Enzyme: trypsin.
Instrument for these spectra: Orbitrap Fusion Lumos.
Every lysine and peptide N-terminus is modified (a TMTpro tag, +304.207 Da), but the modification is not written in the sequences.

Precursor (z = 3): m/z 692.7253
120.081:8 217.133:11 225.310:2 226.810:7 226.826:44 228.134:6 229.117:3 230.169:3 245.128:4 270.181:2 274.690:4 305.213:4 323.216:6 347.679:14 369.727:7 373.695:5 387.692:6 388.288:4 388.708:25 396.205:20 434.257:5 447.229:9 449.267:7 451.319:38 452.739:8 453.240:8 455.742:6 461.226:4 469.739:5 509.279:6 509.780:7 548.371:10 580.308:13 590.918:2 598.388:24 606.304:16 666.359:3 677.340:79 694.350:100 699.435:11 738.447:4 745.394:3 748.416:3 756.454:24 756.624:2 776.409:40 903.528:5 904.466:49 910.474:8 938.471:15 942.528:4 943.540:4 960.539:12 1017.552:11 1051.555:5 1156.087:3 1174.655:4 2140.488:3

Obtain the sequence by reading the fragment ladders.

The precursor sits at m/z 692.7253 with charge 3+, so the neutral mass is 2075.154 Da.

y series, C-terminal residue first, counted from water plus a proton (19.018):
y1 451.319: +432.301 = K(+304.21)
y2 598.388: +147.069 = F
y3 699.435: +101.047 = T
y4 756.454: +57.019 = G
y5 903.528: +147.074 = F
y6 960.539: +57.011 = G
What remains between the final y ion and the whole peptide (MH+)? 1115.62 = a gap that this step does not resolve

b series, reading in from the N-terminus, initial value a proton (1.007):
b1 434.257: +433.250 = E with the terminal +304.21
b3 606.304: +172.047 = a gap (could be D + G, in either order)
b4 677.340: +71.036 = A
b5 776.409: +99.069 = V
b6 904.466: +128.057 = Q
b7 1017.552: +113.086 = L/I

From b 1017.552, y 960.539 and the neutral mass: 99.08 = V

Result: E[172.047]AVQLVGFGTFK, incomplete where a mass is shown. Read L as L or I.

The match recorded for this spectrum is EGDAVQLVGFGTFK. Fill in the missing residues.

172.047: GD, 172.048 by calculation
The peptide's calculated mass is 2075.155 Da.

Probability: 0.99
Assigned peaks: [(120.08, "immonium F"), (228.13, "int. VQ"), (270.18, "int. LVG"), (305.21, "tag ion"), (369.73, "y4-H2O^2"), (434.26, "b1"), (451.32, "y1"), (598.39, "y2"), (606.30, "b3"), (677.34, "b4"), (699.44, "y3"), (738.45, "y4-H2O"), (748.42, "a5"), (756.45, "y4"), (776.41, "b5"), (903.53, "y5"), (904.47, "b6"), (942.53, "y6-H2O"), (943.54, "y6-H2O iso1"), (960.54, "y6"), (1017.55, "b7")]